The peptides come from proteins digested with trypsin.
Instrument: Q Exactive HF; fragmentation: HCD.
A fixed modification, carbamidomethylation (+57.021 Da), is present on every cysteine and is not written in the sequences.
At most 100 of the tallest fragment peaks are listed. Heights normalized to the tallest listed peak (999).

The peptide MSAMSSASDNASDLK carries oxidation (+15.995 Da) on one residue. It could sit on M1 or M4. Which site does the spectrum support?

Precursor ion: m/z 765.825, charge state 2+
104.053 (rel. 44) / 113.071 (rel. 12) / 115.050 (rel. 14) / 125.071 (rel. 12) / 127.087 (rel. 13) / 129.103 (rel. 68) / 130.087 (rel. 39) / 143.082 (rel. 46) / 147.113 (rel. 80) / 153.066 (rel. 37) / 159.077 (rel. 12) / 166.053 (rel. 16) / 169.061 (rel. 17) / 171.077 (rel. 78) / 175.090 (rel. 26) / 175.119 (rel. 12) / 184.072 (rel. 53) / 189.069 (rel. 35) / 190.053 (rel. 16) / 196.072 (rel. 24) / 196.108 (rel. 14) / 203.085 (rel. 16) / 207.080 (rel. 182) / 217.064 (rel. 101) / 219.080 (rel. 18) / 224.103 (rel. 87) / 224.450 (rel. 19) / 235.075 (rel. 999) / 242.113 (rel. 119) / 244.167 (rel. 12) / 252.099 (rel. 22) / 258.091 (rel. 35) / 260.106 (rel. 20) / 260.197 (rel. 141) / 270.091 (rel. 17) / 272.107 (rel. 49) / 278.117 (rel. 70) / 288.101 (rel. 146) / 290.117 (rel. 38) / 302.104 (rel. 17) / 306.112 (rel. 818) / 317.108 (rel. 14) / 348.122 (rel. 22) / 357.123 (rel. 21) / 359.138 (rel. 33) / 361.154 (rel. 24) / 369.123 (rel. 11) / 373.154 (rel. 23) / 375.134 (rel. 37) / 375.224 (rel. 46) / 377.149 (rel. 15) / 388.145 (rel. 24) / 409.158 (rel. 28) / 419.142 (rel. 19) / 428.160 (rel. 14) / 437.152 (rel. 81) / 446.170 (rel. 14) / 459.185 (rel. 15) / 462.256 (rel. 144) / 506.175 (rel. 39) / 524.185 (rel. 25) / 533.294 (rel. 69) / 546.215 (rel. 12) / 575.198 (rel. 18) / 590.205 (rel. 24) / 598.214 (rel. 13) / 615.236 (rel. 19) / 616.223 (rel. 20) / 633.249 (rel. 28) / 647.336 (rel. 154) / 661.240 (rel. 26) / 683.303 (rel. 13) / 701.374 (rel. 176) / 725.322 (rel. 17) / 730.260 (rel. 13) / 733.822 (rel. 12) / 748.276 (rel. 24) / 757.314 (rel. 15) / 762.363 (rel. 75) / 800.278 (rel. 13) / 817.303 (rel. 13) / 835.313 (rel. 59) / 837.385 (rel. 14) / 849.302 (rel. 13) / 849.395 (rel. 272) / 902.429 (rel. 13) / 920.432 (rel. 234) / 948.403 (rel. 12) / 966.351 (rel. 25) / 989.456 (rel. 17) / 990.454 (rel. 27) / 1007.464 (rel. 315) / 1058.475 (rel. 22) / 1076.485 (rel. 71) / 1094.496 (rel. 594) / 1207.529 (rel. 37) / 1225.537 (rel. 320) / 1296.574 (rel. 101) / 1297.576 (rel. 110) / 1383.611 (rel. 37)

What is seen for b2 at 235.075, b3 at 306.112 and y12 at 1225.537 fits M1 and does not fit M4. Site: M1. Peptide: M[Oxidation]SAMSSASDNASDLK.

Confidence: 99%
Annotated peaks: 104.053 immonium M, 129.103 y1-H2O, 130.087 y1-NH3, 147.113 y1, 159.077 internal-SA, 171.077 b2-CH4SO, 175.090 internal-AM-CO, 203.085 internal-AM, 207.080 a2, 217.064 b2-H2O, 219.080 internal-MS, 235.075 b2, 242.113 b3-CH4SO, 260.197 y2, 272.107 internal-SAM-H2O, 278.117 a3, 288.101 b3-H2O, 290.117 internal-SAM, 306.112 b3, 317.108 internal-SDN, 373.154 b4-CH4SO, 375.224 y3, 377.149 internal-SAMS, 388.145 internal-ASDN, 409.158 a4, 419.142 b4-H2O, 437.152 b4, 462.256 y4, 506.175 b5-H2O, 524.185 b5, 533.294 y5, 647.336 y6, 683.303 y14-H2O++, 733.822 p-CH4SO++, 757.314 p-NH3++, 762.363 y7, 849.395 y8, 902.429 y9-H2O, 920.432 y9, 989.456 y10-H2O, 1007.464 y10, 1076.485 y11-H2O, 1094.496 y11, 1207.529 y12-H2O, 1225.537 y12, 1296.574 y13, 1297.576 y13 M+1, 1383.611 y14